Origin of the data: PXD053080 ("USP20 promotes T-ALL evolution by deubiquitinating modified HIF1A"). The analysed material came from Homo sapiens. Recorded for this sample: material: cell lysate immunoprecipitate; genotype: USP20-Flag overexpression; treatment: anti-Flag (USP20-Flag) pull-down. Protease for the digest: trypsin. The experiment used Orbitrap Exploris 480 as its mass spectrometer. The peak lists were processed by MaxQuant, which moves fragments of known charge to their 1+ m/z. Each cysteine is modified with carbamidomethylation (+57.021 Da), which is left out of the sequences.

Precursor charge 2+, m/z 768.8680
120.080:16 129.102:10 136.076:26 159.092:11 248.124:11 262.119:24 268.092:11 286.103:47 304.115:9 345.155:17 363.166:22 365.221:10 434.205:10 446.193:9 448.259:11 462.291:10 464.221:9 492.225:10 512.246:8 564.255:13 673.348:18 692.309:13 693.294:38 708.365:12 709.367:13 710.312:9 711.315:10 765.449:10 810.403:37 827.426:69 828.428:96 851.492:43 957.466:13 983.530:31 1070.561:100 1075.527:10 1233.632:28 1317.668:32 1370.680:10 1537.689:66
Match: FNTFAEPGPITNQT
P(correct): 85%
Mods: none | Chemical formula: C69H101N17O23 | Mass error: -2.7 ppm | Intensity explained: 32% | Bond coverage: 5 of 13 | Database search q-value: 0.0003 | Cleavage: one end was not made by the enzyme
Peak annotations:
120.080 16 imm(F)
129.102 10 ?
136.076 26 ?
159.092 11 ?
248.124 11 y2
262.119 24 b2
268.092 11 ?
286.103 47 ?
304.115 9 ?
345.155 17 b3-H2O
363.166 22 b3
365.221 10 ?
434.205 10 internal NTFA
446.193 9 y4-NH3
448.259 11 ?
462.291 10 ?
464.221 9 ?
492.225 10 b4-H2O
512.246 8 ?
564.255 13 ?
673.348 18 y6
692.309 13 b6-H2O
693.294 38 b6-NH3
708.365 12 ?
709.367 13 ?
710.312 9 b6
711.315 10 ?
765.449 10 ?
810.403 37 y8-NH3
827.426 69 y8
828.428 96 ?
851.492 43 ?
957.466 13 ?
983.530 31 ?
1070.561 100 ?
1075.527 10 ?
1233.632 28 ?
1317.668 32 ?
1370.680 10 ?
1537.689 66 ?